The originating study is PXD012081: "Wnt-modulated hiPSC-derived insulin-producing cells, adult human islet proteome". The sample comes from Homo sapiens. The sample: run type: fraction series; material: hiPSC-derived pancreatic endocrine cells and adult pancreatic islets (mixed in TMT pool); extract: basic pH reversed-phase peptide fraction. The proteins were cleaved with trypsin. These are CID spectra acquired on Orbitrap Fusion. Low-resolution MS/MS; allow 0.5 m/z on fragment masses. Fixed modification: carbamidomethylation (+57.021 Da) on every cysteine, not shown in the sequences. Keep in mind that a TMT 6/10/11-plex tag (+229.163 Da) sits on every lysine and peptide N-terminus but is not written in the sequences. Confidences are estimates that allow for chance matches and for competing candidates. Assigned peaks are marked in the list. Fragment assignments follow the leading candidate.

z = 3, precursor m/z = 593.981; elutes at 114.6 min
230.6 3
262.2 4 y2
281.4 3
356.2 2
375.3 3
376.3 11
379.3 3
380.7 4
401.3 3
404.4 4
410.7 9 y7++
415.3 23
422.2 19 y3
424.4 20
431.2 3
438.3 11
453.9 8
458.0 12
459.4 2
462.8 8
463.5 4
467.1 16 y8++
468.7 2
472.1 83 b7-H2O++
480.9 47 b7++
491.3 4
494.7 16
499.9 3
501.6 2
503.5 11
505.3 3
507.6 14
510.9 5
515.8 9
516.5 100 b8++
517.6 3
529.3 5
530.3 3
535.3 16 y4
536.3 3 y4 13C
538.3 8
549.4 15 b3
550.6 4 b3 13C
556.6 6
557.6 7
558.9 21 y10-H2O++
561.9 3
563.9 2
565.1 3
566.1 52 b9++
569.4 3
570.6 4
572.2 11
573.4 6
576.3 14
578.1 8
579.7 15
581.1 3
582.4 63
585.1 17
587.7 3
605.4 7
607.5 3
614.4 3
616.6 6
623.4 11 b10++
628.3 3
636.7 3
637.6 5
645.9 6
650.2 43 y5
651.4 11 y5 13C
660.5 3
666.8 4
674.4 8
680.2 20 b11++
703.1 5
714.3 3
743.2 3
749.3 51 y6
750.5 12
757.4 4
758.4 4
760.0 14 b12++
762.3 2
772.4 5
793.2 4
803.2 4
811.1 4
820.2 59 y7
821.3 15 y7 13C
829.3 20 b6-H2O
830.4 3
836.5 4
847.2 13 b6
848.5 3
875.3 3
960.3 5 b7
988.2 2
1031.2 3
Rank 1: TAFPNSIAVDLCSR
Posterior probability: 99%
Modifications: only the fixed ones | Formula: C74[13C]4H127N20[15N]O24S | Calculated mass: 1778.9188 Da | Intensity explained: 57% | Bond coverage: 8 of 13 | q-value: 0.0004 | Protein match: HEAT repeat-containing protein 3 (HEATR3, Q7Z4Q2) | Position in protein: 435-448 | Protein's organism: Homo sapiens | Neutral mass: 1778.921 Da | Residues the ladder does not order: T1-F3, P4-S6, S13-R14